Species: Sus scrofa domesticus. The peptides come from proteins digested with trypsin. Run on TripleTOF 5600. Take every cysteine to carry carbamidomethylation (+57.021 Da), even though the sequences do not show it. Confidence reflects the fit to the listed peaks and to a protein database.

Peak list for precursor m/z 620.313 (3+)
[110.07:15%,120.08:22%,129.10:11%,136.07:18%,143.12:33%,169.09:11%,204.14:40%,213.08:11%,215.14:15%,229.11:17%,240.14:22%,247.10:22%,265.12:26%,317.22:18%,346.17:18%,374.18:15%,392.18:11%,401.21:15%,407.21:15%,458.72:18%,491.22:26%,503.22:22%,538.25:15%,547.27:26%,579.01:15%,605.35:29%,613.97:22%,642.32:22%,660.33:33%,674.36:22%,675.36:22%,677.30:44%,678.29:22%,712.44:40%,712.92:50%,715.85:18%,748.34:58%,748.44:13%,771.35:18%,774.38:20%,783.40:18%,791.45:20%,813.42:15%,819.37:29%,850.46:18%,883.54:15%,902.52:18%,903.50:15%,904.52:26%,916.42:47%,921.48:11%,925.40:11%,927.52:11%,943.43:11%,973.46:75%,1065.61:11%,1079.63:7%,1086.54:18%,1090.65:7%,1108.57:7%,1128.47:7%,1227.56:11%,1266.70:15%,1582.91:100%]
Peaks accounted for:
m/z 491.22: y4+
m/z 677.30: y5+ +W
m/z 748.34: y6+ +A
m/z 819.37: y7+ +A
m/z 916.42: y8+ +P
m/z 458.72: y8++
m/z 973.46: y9+ +G
m/z 1086.54: y10+ +L
m/z 660.33: b7+
m/z 642.32: b7-H2O+
m/z 240.14: internal PAA
Likeliest peptide: ASLTTDALLGPAAWDNSR
Reliability: 90%
Modified residues: none | Matched intensity: 27% | Bond coverage: 8 of 17 | Order taken from the database: A1-A7, D15-R18